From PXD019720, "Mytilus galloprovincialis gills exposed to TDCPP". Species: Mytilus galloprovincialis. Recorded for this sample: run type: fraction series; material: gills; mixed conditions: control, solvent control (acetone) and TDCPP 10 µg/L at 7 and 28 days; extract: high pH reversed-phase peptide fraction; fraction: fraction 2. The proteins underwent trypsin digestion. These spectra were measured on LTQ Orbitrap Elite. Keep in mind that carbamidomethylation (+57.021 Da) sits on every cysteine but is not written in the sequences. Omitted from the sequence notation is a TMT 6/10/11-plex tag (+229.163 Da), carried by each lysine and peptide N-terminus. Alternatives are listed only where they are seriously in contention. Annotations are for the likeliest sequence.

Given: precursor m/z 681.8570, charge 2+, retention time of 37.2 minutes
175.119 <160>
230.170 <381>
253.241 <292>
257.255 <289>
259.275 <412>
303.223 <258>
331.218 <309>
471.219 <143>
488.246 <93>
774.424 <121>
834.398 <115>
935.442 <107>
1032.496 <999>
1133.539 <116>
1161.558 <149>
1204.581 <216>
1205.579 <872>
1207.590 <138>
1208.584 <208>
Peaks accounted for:
175.119 y1
488.246 y4
834.398 y8
935.442 y9
1032.496 y10
331.218 b1
774.424 b6
471.219 y4-17
303.223 a1
230.170 intact tag
Suggested sequence: TPTSASTPSER - secure
Modified residues: only the fixed ones
Molecular formula: C53[13C]4H96N15[15N]O22
Precursor mass error: +0.4 ppm
Bond coverage: 6 of 10
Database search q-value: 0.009
Taxon: Mytilus galloprovincialis
Precursor neutral mass: 1361.699 Da